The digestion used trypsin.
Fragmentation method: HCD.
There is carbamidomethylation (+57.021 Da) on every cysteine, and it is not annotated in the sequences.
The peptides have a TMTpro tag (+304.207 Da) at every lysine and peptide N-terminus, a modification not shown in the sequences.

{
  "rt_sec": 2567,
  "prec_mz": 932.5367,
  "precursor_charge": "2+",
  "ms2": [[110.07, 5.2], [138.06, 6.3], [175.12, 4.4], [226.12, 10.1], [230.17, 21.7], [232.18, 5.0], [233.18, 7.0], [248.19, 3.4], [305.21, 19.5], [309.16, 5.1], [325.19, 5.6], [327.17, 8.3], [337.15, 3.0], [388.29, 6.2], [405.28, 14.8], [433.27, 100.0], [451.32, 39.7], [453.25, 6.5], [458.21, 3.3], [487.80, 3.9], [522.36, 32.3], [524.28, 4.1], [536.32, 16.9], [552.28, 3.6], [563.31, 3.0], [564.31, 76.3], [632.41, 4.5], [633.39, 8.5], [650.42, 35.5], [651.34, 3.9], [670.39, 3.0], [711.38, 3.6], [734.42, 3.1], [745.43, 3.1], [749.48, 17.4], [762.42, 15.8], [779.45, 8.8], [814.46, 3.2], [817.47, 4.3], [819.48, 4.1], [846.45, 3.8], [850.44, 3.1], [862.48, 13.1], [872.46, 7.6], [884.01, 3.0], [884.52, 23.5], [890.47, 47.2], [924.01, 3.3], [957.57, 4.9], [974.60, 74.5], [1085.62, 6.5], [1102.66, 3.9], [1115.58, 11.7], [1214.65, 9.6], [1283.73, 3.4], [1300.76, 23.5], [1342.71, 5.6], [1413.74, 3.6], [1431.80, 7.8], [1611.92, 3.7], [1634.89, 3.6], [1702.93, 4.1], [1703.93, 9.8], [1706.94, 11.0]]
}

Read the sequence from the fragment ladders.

Precursor m/z 932.5367 at 2+ works out to 1863.059 Da neutral mass.

y ions read from the C-terminal end; the starting point is water plus a proton (19.018):
y1 451.32: +432.30 = K(+304.21)
y2 522.36: +71.04 = A
y3 650.42: +128.06 = Q
y4 749.48: +99.06 = V
y6 974.60: +225.12 = a gap consistent with P + Q
y7 1102.66: +128.06 = Q
y9 1300.76: +198.10 = a gap consistent with P + T
y10 1431.80: +131.04 = M
Spacing between the final y ion and MH+: 432.27 = Q with the terminal +304.21

The b series is read from the N-terminus and starts from a proton (1.007):
b1 433.27: +432.26 = Q with the terminal +304.21
b2 564.31: +131.04 = M
b4 762.42: +198.11 = a gap consistent with P + T
b5 890.47: +128.05 = Q
b7 1115.58: +225.11 = a gap consistent with P + Q
b8 1214.65: +99.07 = V
b9 1342.71: +128.06 = Q
b10 1413.74: +71.03 = A
Spacing between the final b ion and MH+ minus water: 432.32 = K(+304.21)

The steps fix QM{198.11}Q{225.11}VQAK, where a mass stands for residues that they leave open.

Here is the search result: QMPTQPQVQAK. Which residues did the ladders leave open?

Gap 198.11 -> PT (198.100)
Gap 225.11 -> PQ (225.111)
The peptide's calculated mass is 1863.053 Da.

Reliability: high
Marked peaks: 226.12 = internal QP | 305.21 = whole tag | 309.16 = internal PTQ-H2O | 325.19 = internal PQV | 327.17 = internal PTQ | 405.28 = a1 | 433.27 = b1 | 451.32 = y1 | 453.25 = internal QPQV | 458.21 = internal MPTQ | 487.80 = y6++ | 522.36 = y2 | 524.28 = internal PQVQA | 536.32 = a2 | 552.28 = internal PTQPQ | 564.31 = b2 | 632.41 = y3-H2O | 633.39 = y3-NH3 | 650.42 = y3 | 651.34 = internal PTQPQV | 734.42 = a4 | 749.48 = y4 | 762.42 = b4 | 862.48 = a5 | 872.46 = b5-H2O | 890.47 = b5 | 924.01 = parent-NH3++ | 957.57 = y6-NH3 | 974.60 = y6 | 1085.62 = y7-NH3 | 1102.66 = y7 | 1115.58 = b7 | 1214.65 = b8 | 1283.73 = y9-NH3 | 1300.76 = y9 | 1342.71 = b9 | 1413.74 = b10 | 1431.80 = y10